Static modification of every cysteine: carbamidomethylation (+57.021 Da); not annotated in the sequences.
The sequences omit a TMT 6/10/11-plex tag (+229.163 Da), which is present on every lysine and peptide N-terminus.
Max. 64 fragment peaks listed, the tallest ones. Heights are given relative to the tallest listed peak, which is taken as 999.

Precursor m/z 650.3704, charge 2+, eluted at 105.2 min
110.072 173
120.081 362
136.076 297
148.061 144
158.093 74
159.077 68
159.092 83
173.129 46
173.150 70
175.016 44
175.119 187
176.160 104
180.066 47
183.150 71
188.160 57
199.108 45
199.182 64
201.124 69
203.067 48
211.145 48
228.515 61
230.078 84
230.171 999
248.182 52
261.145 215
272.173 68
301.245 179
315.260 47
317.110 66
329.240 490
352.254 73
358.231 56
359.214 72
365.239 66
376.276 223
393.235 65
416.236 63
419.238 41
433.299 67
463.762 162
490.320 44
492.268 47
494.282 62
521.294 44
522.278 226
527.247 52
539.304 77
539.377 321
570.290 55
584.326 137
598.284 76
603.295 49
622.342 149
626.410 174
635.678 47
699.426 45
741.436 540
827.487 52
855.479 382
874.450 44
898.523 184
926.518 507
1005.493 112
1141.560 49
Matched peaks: y1 148.06 | cleaved tag 230.17 | y2 261.15 | a1 301.25 | internal SDN 317.11 | b1 329.24 | internal PLSDN 527.25 | b3 539.38 | internal PLSDNA 598.28 | b4 626.41 | b5 741.44 | a6 827.49 | b6 855.48 | y8 874.45 | a7 898.52 | b7 926.52
Best hit: VPLSDNAIIE
Reliability: 0.99
Alternatives: n/a
Modified residues: only the fixed ones | Intensity explained: 51% | Bond coverage: 9 of 9 | Residues the ladder does not order: none

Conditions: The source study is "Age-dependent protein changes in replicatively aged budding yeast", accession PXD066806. Species sampled: Saccharomyces cerevisiae. Digestion enzyme: trypsin. Tandem mass spectra were obtained on Q Exactive.